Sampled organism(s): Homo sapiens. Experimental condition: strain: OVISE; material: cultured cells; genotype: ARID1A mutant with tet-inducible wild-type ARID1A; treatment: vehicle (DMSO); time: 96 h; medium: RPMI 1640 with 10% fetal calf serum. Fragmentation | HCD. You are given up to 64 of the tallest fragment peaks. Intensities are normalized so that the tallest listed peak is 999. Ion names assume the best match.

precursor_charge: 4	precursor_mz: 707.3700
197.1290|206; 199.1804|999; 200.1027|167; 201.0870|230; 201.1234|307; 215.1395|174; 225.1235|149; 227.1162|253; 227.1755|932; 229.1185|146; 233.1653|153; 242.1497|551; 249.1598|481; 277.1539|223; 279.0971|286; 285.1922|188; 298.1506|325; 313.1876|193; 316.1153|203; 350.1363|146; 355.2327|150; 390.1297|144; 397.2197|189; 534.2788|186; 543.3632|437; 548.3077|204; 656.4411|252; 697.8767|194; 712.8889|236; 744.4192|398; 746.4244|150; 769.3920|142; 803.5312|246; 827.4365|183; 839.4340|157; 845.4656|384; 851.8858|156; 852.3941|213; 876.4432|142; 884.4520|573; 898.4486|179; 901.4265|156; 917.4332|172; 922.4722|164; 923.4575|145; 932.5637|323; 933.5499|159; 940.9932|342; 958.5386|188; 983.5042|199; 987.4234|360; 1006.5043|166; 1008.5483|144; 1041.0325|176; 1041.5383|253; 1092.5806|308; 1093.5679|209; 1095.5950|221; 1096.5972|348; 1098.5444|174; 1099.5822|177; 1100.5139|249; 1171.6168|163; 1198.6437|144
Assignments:
ion	m/z
y2+	227.1162
y3+	298.1506
y4+	397.2197
y5+	534.2788
y7+	744.4192
y8+	845.4656
y9+	958.5386
y10+	1095.5950
y10++	548.3077
y13++	712.8889
y16++	884.4520
y17++	940.9932
y19++	1041.0325
y20++	1098.5444
b2+	227.1755
y8-H2O+	827.4365
a2+	199.1804
internal-VAA	242.1497
internal-DAE	316.1153
internal-YDA	350.1363
internal-LLQ	355.2327
y19++ iso1	1041.5383
Hits:
#1 LLLQYDAEIDDITLDHLTPLHVAAH - 99%
Modifications: none
Formula: C128H200N32O40
Explained intensity: 45%
Bond coverage: 14 of 24